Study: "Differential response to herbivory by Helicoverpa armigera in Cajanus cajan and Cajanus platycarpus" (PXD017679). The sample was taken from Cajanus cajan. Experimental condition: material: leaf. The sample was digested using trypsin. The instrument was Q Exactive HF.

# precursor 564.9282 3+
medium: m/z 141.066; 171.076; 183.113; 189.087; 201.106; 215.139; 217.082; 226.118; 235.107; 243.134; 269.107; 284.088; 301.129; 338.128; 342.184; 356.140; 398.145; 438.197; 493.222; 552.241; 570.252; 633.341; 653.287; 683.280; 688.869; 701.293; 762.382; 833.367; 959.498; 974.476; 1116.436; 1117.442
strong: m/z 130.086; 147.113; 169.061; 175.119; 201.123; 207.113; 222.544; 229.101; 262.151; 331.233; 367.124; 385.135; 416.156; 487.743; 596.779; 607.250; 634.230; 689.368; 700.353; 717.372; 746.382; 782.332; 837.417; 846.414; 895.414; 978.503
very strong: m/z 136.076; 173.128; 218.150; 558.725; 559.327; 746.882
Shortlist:
  QGDTVSMHYDPMIAK 0.99
Modified residues: none
Molecular formula: C72H113N19O24S2
Calculated mass: 1691.7647 Da
Cleavages seen: 7 of 14
Source protein: Methylcrotonoyl-CoA carboxylase subunit alpha (KK1_043989, A0A151QXF8)
Position in protein: 407-421
Observed mass: 1691.763 Da
Peak labels:
- 130.086: y1-NH3
- 136.076: imm(Y)
- 147.113: y1
- 169.061: b2-NH3
- 201.123: y2-NH3
- 218.150: y2
- 284.088: b3-NH3
- 331.233: y3
- 338.128: int SMH-H2O
- 342.184: int PMI
- 356.140: int SMH
- 385.135: b4-NH3
- 416.156: int HYD
- 487.743: y8++
- 558.725: b10-H2O++
- 559.327: y5
- 570.252: b6-H2O
- 596.779: y10++
- 607.250: b11-H2O++
- 701.293: b7-H2O
- 837.417: y7
- 974.476: y8
- 1116.436: b10-H2O
- 1117.442: b10-H2O M+1